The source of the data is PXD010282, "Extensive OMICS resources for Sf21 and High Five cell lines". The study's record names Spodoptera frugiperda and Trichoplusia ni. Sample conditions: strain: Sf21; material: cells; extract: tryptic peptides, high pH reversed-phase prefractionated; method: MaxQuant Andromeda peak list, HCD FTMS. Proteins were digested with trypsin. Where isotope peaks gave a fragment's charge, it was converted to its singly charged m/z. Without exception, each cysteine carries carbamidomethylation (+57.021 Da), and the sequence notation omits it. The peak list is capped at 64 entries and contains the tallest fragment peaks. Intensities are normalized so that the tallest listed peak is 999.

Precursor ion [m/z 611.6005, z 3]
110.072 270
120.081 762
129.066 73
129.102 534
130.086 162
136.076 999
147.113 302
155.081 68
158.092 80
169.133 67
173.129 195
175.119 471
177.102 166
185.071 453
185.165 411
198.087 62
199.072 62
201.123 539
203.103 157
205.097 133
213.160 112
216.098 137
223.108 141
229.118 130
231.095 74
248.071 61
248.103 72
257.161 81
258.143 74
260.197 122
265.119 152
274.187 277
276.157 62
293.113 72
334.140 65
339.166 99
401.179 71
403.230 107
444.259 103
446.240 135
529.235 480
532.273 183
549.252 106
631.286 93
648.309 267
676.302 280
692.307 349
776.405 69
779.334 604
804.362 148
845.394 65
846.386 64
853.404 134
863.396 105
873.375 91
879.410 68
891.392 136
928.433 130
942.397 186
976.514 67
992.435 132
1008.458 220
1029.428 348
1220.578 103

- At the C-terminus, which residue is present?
  Arginine, R.

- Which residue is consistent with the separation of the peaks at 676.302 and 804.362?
  The distance between the peaks is 128.060, which fits the residue mass of glutamine (Q), 128.059.

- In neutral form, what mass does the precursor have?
  1831.780 Da = 3 × (m/z − 1.00728).

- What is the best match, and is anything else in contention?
    DREQFQSYSCEEVR, probability 99%

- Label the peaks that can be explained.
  {"120.081": "immonium F", "136.076": "immonium Y", "158.092": "y1-NH3", "175.119": "y1", "198.087": "int(QS-H2O)", "201.123": "int(EV-CO)", "216.098": "int(QS)", "229.118": "int(EV)", "248.071": "int(SC)", "257.161": "y2-NH3", "265.119": "b4(2+)", "274.187": "y2", "401.179": "b3", "403.230": "y3", "529.235": "b4", "532.273": "y4", "648.309": "a5", "676.302": "b5", "692.307": "y5", "779.334": "y6", "804.362": "b6", "863.396": "a7", "873.375": "b7-H2O", "891.392": "b7", "942.397": "y7", "1029.428": "y8"}

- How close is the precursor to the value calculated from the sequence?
  Calc. m/z 611.6005, error +0.1 ppm.

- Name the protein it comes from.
  SFRICE_005946 (SFRICE_005946, A0A2H1VB58, Spodoptera frugiperda), residues 694 to 707; number of other genes with the same peptide: 1.

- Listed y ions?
  y1, y2, y3, y4, y5, y6, y7 and y8.